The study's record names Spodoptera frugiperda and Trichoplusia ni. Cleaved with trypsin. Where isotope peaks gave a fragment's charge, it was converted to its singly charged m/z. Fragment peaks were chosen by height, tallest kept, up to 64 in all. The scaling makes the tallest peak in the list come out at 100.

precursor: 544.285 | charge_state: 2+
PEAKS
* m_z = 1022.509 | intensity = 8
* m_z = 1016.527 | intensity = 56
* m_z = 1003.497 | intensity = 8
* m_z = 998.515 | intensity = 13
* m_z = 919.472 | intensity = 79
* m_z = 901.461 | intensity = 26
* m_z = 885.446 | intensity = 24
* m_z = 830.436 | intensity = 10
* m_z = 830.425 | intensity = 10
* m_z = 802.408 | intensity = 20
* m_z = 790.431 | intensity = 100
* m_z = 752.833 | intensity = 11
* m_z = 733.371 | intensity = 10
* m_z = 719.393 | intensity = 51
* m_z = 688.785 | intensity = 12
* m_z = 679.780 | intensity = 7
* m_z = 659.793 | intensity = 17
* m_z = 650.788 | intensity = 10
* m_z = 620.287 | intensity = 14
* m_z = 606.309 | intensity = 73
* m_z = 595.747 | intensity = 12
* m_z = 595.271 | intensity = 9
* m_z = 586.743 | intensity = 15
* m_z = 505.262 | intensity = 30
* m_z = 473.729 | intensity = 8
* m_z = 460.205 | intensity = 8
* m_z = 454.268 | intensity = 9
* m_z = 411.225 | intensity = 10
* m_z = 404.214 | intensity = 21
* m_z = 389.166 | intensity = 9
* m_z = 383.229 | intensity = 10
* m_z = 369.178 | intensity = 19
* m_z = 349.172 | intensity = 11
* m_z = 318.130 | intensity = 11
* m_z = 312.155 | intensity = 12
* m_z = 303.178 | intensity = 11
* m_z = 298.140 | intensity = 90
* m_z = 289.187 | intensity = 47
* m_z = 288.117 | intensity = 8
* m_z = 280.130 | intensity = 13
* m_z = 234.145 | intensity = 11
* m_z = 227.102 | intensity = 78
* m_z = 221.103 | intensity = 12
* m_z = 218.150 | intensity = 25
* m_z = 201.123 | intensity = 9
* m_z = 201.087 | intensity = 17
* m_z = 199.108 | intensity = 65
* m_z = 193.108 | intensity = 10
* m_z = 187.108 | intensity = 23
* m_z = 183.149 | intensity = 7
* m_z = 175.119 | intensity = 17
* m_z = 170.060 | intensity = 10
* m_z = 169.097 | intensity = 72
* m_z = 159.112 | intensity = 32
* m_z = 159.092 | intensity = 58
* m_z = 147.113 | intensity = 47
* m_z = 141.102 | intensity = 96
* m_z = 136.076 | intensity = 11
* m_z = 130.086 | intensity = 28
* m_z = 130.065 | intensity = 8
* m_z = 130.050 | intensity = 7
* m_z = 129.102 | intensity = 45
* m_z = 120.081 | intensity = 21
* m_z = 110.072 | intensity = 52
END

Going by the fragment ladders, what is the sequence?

The precursor sits at m/z 544.285 with charge 2+, so the neutral mass is 1086.555 Da.

y ladder as read from the C-terminus, with water plus a proton (19.018) as the base:
y1 147.113: +128.095 = K
y2 218.150: +71.037 = A
y3 289.187: +71.037 = A
y4 404.214: +115.027 = D
y5 505.262: +101.048 = T
y6 606.309: +101.047 = T
y7 719.393: +113.084 = L/I
y8 790.431: +71.038 = A
y9 919.472: +129.041 = E
y10 1016.527: +97.055 = P
From the last y ion to the intact peptide (MH+): 71.04 = A

Beginning at a proton (1.007), read the b ions from the N-terminus:
b2 169.097: +168.090 = a gap that fits A + P (order open)
b3 298.140: +129.043 = E
b4 369.178: +71.038 = A

For the matched peptide, APEALTTDAAK, the calculated mass is 1086.556 Da. Note that the steps do not separate L from I.

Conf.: firm
Peak identities: 147.113 [y1+ +K]; 218.150 [y2+ +A]; 289.187 [y3+ +A]; 404.214 [y4+ +D]; 505.262 [y5+ +T]; 606.309 [y6+ +T]; 719.393 [y7+ +L]; 790.431 [y8+ +A]; 919.472 [y9+ +E]; 1016.527 [y10+ +P]; 169.097 [b2+ +AP]; 298.140 [b3+ +E]; 369.178 [b4+ +A]; 129.102 [y1-H2O+]; 130.086 [y1-NH3+]; 201.123 [y2-NH3+]; 901.461 [y9-H2O+]; 998.515 [y10-H2O+]; 280.130 [b3-H2O+]; 141.102 [a2+]; 199.108 [internal-PE-CO]; 201.087 [internal-EA]; 227.102 [internal-PE]; 288.117 [internal-TDA]; 318.130 [internal-TTD]; 389.166 [internal-TTDA]; 411.225 [internal-PEAL]